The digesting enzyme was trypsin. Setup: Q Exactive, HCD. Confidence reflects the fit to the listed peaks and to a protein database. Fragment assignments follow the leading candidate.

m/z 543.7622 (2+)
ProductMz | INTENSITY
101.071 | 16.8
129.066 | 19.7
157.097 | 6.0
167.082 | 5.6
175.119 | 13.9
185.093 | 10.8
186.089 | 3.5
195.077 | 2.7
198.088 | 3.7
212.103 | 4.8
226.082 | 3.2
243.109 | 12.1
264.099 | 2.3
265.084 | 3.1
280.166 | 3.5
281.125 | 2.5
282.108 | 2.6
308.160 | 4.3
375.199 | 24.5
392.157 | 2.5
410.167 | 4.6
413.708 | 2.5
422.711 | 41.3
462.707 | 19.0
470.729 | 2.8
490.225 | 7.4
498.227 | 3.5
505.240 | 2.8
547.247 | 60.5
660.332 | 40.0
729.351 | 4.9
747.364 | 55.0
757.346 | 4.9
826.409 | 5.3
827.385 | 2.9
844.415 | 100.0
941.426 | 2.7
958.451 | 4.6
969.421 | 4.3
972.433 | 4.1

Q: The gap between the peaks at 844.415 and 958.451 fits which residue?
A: That is a gap of 114.036, so it matches asparagine (N) (residue mass 114.043).

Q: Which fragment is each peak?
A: 175.119 (y(1) +R), 375.199 (y(3) +AE), 490.225 (y(4) +D), 547.247 (y(5) +G), 660.332 (y(6) +L), 747.364 (y(7) +S), 844.415 (y(8) +P), 422.711 (y(8)²⁺), 958.451 (y(9) +N), 129.066 (b(2) +GA), 243.109 (b(3) +N), 729.351 (y(7)-H2O), 826.409 (y(8)-H2O), 827.385 (y(8)-NH3), 413.708 (y(8)-H2O²⁺), 941.426 (y(9)-NH3), 470.729 (y(9)-H2O²⁺), 226.082 (b(3)-NH3), 410.167 (b(5)-NH3), 101.071 (a(2)), 157.097 (int(PS-CO)), 167.082 (int(PS-H2O)), 185.093 (int(PS)), 186.089 (int(AN)), 212.103 (int(NP))

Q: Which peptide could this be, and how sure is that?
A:
1. GANPSLGDAER, probability 0.99

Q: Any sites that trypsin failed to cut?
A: Zero.

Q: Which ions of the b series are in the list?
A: b2 and b3.

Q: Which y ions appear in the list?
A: y1, y3, y4, y5, y6, y7, y8 and y9.